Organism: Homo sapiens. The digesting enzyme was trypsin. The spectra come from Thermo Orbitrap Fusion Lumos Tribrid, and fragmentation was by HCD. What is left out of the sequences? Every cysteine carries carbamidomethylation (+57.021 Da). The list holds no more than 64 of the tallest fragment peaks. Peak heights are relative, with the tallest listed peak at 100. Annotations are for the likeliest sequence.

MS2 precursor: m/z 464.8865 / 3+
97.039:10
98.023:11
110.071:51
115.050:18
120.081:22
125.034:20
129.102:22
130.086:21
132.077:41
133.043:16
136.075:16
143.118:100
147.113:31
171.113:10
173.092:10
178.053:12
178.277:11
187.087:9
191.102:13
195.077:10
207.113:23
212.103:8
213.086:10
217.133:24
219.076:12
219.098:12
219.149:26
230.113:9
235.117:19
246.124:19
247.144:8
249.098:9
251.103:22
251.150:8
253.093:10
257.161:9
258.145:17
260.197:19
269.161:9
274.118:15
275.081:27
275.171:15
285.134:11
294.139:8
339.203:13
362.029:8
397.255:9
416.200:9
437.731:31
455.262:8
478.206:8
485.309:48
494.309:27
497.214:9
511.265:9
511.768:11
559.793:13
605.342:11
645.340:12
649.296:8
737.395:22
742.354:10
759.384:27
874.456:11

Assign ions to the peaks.
147.113 y1+ +K | 260.197 y2+ +L | 397.255 y3+ +H | 494.309 y4+ +P | 737.395 y6+ +DQ | 874.456 y7+ +H | 437.731 y7++ | 511.265 y8++ +F | 559.793 y9++ +P | 275.081 b2+ +NC | 129.102 y1-H2O+ | 130.086 y1-NH3+ | 605.342 y5-NH3+ | 478.206 internal HDQP | 497.214 internal PFHD | 110.071 imm(H) | 120.081 imm(F) | 133.043 imm(C(cam)) | 511.768 y8++ isotope

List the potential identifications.
NCPFHDQPHLK
P(correct): 99%
Next best: none close

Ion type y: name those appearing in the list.
y1, y2, y3, y4, y6, y7, y8 and y9.

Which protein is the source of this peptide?
Cystatin-C (CST3, P01034), residues 108 to 118.

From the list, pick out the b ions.
b2.

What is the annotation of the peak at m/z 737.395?
The peak at m/z 737.395 is the ion y6+, which here means the last 6 residues (DQPHLK), charge 1+.